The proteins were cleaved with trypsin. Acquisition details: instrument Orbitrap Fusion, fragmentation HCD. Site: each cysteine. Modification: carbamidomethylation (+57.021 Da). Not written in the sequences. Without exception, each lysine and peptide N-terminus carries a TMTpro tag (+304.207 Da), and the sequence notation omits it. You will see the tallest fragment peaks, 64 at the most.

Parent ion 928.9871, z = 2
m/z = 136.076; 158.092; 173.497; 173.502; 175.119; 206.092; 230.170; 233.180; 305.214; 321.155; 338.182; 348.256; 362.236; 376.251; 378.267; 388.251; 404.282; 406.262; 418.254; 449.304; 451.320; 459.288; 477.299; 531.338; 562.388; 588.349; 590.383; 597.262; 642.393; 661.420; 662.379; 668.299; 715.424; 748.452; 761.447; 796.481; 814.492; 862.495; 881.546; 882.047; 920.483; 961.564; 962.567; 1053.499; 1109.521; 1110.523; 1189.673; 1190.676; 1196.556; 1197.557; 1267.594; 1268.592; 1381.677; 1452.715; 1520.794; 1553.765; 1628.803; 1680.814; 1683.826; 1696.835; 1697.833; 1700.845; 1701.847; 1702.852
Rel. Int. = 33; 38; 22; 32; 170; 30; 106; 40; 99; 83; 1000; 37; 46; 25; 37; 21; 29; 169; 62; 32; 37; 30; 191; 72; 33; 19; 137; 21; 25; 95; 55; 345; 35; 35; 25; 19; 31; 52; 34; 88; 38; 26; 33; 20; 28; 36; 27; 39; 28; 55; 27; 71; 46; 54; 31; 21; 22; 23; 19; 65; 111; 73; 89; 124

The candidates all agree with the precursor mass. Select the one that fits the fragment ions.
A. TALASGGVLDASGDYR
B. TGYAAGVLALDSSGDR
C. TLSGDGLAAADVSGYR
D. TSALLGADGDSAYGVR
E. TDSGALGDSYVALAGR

Option A. How many b and y ions does each candidate match? 15 for A, 2 for B, 3 for C, 2 for D and 2 for E.

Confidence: confident
Ion assignments: imm(Y) = 136.076, y1-17 = 158.092, y1 = 175.119, cleaved tag = 305.214, y2-17 = 321.155, y2 = 338.182, a1 = 378.267, b1 = 406.262, a2 = 449.304, b2-18 = 459.288, b2 = 477.299, a3 = 562.388, b3 = 590.383, y5 = 597.262, b4 = 661.420, y6 = 668.299, b5 = 748.452, b7 = 862.495, b8 = 961.564, y11 = 1109.521, y11 iso1 = 1110.523, b10 = 1189.673, b10 iso1 = 1190.676, y12 = 1196.556, y13 = 1267.594